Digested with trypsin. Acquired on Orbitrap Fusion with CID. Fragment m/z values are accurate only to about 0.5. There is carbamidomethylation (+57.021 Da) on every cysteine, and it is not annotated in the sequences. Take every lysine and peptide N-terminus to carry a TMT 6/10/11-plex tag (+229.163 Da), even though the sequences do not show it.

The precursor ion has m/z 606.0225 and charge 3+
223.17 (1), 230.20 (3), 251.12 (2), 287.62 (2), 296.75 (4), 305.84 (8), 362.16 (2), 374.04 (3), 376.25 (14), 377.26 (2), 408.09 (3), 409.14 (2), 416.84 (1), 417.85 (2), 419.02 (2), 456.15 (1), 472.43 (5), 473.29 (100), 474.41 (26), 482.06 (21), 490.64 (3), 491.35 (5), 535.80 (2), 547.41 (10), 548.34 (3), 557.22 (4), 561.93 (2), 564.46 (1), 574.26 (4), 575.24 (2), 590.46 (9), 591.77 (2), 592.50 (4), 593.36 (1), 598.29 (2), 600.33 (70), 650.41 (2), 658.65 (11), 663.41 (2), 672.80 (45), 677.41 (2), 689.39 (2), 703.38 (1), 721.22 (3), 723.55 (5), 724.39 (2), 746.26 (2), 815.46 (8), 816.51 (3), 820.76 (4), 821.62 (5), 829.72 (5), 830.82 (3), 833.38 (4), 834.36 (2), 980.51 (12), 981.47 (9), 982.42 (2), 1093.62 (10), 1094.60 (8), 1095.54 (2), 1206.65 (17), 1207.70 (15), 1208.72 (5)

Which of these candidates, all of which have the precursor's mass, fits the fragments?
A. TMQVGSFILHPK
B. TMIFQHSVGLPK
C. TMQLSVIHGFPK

Final answer: A, TMQVGSFILHPK.

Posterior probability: 0.99
Assigned peaks: 305.84: y3 2+, 376.25: y1, 377.26: y1 isotope, 473.29: y2, 474.41: y2 isotope, 482.06: b7-H2O 2+, 547.41: b8 2+, 590.46: b3, 600.33: parent-H2O 3+, 672.80: b10 2+, 689.39: b4, 723.55: y4, 724.39: y4 isotope, 815.46: b6-H2O, 816.51: b6-H2O isotope, 833.38: b6, 834.36: b6 isotope, 980.51: b7, 981.47: b7 isotope, 1093.62: b8, 1094.60: b8 isotope, 1206.65: b9, 1207.70: b9 isotope